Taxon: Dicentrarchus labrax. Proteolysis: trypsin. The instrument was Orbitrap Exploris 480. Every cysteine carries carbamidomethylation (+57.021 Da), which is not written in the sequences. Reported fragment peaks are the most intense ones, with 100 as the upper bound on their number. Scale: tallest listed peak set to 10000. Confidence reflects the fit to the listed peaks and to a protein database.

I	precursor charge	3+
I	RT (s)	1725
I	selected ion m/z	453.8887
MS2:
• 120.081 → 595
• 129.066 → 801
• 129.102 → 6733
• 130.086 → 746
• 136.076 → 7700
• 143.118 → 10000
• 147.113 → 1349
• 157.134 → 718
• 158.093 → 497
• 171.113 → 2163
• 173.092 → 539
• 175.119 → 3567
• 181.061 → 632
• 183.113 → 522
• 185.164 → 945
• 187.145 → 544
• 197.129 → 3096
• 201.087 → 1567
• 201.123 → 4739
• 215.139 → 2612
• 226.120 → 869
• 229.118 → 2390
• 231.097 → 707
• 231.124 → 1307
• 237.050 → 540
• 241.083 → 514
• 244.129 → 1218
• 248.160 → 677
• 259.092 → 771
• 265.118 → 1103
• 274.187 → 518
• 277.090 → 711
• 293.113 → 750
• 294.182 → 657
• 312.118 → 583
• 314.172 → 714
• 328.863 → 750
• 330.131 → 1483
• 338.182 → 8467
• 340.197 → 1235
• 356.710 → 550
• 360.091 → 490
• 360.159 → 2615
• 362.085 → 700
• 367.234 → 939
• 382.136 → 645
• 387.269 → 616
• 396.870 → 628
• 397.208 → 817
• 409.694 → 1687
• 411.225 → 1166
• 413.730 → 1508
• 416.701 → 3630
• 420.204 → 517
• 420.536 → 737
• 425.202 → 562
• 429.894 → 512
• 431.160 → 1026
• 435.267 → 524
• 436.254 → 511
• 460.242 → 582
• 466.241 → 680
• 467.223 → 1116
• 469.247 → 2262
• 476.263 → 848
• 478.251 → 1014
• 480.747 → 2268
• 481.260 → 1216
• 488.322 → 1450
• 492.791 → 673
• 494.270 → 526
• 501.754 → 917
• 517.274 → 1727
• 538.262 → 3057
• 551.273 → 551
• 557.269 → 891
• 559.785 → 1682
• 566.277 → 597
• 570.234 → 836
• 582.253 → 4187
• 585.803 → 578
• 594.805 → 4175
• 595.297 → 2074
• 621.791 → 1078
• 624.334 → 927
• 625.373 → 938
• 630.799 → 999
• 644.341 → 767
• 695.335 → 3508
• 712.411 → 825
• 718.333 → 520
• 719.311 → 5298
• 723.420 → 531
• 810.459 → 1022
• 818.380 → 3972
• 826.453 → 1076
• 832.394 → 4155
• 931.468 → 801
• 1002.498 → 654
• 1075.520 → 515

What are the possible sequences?
VEEAIVHEN[Deamidated]YR
Estimated probability: 98%
Competing matches: -

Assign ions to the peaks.
175.119 y1 +R, 338.182 y2 +Y, 582.253 y4 +EN[Deamidated], 719.311 y5 +H, 360.159 y5^2+, 818.380 y6 +V, 409.694 y6^2+, 931.468 y7 +I, 466.241 y7^2+, 1002.498 y8 +A, 501.754 y8^2+, 566.277 y9^2+ +E, 630.799 y10^2+ +E, 229.118 b2 +VE, 158.093 y1-NH3, 557.269 y9-H2O^2+, 621.791 y10-H2O^2+, 201.123 a2, 312.118 EEA-H2O internal, 314.172 EAI internal, 330.131 EEA internal, 382.136 HEN[Deamidated] internal, 136.076 immonium Y